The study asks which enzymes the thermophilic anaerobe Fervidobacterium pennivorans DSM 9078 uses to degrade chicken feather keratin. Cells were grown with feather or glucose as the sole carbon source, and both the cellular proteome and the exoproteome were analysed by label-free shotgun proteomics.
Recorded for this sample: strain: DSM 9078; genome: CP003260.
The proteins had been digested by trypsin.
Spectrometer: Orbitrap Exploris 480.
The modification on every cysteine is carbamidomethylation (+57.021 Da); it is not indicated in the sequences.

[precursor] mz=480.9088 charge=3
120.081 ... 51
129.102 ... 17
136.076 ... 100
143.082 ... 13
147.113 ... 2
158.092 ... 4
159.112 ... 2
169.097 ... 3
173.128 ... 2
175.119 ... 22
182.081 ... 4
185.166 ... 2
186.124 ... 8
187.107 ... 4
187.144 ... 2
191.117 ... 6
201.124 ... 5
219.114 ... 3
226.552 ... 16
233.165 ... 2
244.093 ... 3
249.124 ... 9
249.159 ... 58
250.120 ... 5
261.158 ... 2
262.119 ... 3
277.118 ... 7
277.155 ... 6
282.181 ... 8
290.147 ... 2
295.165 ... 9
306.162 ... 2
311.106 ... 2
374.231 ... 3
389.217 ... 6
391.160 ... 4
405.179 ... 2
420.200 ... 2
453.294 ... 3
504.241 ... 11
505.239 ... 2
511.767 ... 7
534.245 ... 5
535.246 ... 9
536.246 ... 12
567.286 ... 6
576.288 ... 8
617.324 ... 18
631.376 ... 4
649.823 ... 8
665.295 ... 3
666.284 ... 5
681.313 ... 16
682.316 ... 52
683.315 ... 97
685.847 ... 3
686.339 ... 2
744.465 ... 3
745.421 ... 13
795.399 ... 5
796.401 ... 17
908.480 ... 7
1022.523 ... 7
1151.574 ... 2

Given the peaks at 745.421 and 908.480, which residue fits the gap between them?
The residue matching the gap of 163.059 is tyrosine (Y), residue mass 163.063.

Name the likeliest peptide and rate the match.
AAFENYKLDVDR (99%)

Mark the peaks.
imm(F) = 120.081 | imm(Y) = 136.076 | b2 = 143.082 | y1-NH3 = 158.092 | y1 = 175.119 | b3 = 290.147 | y3 = 389.217 | FEN internal = 391.160 | y4 = 504.241 | y8++ = 511.767 | b10-H2O++ = 567.286 | b10++ = 576.288 | y5 = 617.324 | y10++ = 649.823 | y6 = 745.421 | y7 = 908.480 | y8 = 1022.523 | b10 = 1151.574

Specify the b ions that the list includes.
b2, b3 and b10.